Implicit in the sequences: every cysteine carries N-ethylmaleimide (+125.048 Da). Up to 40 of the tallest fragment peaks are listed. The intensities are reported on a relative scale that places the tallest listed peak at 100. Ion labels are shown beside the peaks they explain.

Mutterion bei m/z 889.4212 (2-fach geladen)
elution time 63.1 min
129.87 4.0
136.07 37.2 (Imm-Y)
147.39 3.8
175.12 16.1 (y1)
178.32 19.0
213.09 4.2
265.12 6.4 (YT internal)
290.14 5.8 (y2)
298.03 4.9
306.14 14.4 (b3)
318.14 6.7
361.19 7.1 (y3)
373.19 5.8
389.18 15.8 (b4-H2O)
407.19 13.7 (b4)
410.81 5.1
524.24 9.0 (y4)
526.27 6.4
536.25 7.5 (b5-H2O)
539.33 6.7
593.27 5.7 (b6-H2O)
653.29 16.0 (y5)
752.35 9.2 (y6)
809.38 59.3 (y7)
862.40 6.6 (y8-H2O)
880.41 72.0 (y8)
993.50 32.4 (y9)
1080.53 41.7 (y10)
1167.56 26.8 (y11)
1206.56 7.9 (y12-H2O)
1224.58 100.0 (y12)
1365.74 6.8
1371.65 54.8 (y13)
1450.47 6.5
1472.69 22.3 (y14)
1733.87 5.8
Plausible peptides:
1. AAYTFGSSIAGVEYADR - very high, 99%
Elemental formula: C79H116N20O27
Theoretical neutral mass: 1776.8319 Da
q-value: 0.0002
Neutral mass: 1776.828 Da

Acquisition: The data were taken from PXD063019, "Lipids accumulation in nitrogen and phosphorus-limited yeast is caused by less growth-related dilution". Species listed for the study: Yarrowia lipolytica and Rhodotorula toruloides. Experimental condition: strain: IFO0880; material: cells; method: label-free data-dependent acquisition, Orbitrap Fusion Lumos. Protein cleavage by trypsin. Fragmentation used: HCD.